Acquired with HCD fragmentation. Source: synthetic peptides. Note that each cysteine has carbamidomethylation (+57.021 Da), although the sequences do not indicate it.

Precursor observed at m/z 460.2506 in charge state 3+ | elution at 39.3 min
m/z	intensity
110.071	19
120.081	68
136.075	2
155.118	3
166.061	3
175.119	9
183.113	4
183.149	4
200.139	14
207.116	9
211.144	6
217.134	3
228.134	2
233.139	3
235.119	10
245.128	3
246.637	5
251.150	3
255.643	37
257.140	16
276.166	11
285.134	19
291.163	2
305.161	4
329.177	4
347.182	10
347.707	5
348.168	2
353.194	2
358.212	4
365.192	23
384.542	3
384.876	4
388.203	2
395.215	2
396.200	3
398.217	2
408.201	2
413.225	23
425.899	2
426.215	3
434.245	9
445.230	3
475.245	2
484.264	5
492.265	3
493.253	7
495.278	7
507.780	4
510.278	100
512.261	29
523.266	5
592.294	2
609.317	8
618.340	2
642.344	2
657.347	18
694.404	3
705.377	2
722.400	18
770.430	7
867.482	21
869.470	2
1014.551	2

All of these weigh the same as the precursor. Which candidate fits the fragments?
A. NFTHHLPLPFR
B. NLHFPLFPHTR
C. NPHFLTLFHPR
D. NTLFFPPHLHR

It's B: NLHFPLFPHTR. The matched b and y ions number 1 for A, 20 for B, 4 for C and 2 for D.

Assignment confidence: 99%
Peaks accounted for: y4 510.278, imm F 120.081, y4++ 255.643, b4 512.261, b3 365.192, y3 413.225, y7 867.482, imm H 110.071, int(HF) 285.134, y5 657.347, b6 722.400, int(HF-CO) 257.140, a2 200.139, y2 276.166, int(PH) 235.119, b3-H2O 347.182, y7++ 434.245, y1 175.119, y3++ 207.116, b5 609.317, y4-NH3 493.253, y6 770.430, int(PL) 211.144, a4 484.264, y4-H2O++ 246.637, int(PL-CO) 183.149, b5++ 305.161, int(FPL) 358.212, y8++ 507.780, y9+++ isotope 384.876, y5++ 329.177, y3-NH3 396.200, int(FP) 245.128, a6 694.404, y4-H2O 492.265, int(FP-CO) 217.134, y9+++ 384.542, int(LH) 251.150, b3-NH3 348.168, b6-NH3 705.377, int(LHF) 398.217, b7 869.470, y8 1014.551, b2 228.134, y3-H2O 395.215, b8-NH3++ 475.245